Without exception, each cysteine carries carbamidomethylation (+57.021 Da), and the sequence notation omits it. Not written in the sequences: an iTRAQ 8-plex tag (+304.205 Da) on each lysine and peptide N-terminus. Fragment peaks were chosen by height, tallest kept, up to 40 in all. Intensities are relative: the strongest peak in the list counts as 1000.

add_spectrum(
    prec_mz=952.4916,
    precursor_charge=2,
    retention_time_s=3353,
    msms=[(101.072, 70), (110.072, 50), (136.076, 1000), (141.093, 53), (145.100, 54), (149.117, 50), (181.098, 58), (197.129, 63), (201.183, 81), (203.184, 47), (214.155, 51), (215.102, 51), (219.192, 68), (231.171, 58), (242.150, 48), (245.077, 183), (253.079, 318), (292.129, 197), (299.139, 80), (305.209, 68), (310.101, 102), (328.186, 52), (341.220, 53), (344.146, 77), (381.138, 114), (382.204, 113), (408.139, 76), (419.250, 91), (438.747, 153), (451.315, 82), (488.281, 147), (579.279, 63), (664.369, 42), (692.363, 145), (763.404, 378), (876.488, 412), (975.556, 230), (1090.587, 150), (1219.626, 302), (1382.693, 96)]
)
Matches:
#1 NCLALVDEYYQIV (prob. 99%)
Mods: only the fixed ones; Molecular formula: C79[13C]7H134N19[15N]O26S; Monoisotopic mass: 1902.9704 Da; Precursor mass error: -0.9 ppm; Intensity explained: 70%; Bond coverage: 10 of 12; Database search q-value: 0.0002; From protein: Pulmonary surfactant-associated protein B (C7M84_011290, A0A423UA78); Residues: 314-326; Neutral mass: 1902.969 Da; Specificity: one end was not made by the enzyme; Order not shown by the fragments: Y10-Q11, I12-V13
Fragment annotation: 101.072 (immonium Q); 136.076 (immonium Y); 214.155 (internal QI-28); 215.102 (internal VD); 231.171 (y2); 242.150 (internal QI); 245.077 (internal DE); 292.129 (internal YQ); 305.209 (intact tag); 328.186 (internal LVD); 341.220 (y3-18); 344.146 (internal VDE); 408.139 (internal DEY); 419.250 (b1); 579.279 (b2); 664.369 (a3); 692.363 (b3); 763.404 (b4); 876.488 (b5); 975.556 (b6); 1090.587 (b7); 1219.626 (b8); 1382.693 (b9)

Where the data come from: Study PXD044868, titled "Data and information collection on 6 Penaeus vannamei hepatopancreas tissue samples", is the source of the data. Biological source: Penaeus vannamei. Digestion protease: trypsin. MS used: Q Exactive HF.